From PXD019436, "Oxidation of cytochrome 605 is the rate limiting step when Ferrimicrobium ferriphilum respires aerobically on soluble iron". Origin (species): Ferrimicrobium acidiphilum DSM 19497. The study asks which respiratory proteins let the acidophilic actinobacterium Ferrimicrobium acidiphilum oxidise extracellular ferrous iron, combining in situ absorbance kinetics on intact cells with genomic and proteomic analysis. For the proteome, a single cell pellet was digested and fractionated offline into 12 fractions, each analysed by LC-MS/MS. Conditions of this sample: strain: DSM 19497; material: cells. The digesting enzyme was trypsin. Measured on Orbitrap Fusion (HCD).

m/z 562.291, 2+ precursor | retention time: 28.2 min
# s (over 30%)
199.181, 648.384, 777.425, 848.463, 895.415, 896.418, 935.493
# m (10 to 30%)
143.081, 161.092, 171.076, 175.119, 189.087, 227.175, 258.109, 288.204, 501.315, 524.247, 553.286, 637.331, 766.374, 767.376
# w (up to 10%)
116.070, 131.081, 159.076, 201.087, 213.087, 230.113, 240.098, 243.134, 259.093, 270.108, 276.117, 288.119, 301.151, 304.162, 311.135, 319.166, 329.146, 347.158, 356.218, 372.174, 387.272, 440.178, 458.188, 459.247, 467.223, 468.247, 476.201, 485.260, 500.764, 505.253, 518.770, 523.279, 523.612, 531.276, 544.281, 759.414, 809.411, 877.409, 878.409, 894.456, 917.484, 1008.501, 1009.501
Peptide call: STSAEFNVLR
Certainty: 0.99
Elemental formula: C48H78N14O17; Calculated monoisotopic mass: 1122.5669 Da; Explained intensity: 56%; Order not shown by the fragments: none
Fragment ions:
y8: 935.493
y6: 777.425
y5: 648.384
y7: 848.463
b2: 189.087
a2: 161.092
b3-H2O: 258.109
y4: 501.315
y1: 175.119
precursor-H2O^2: 553.286
y2: 288.204
b2-H2O: 171.076
b4-H2O: 329.146
y8-H2O^2: 459.247
int(SA): 159.076
y8-H2O: 917.484
y3: 387.272
int(SAE): 288.119
int(SA-CO): 131.081
y8^2: 468.247
y6-H2O: 759.414
int(SAE-H2O): 270.108
b5-H2O: 458.188
b5: 476.201
b3: 276.117
b4: 347.158
y9^2: 518.770
int(AE): 201.087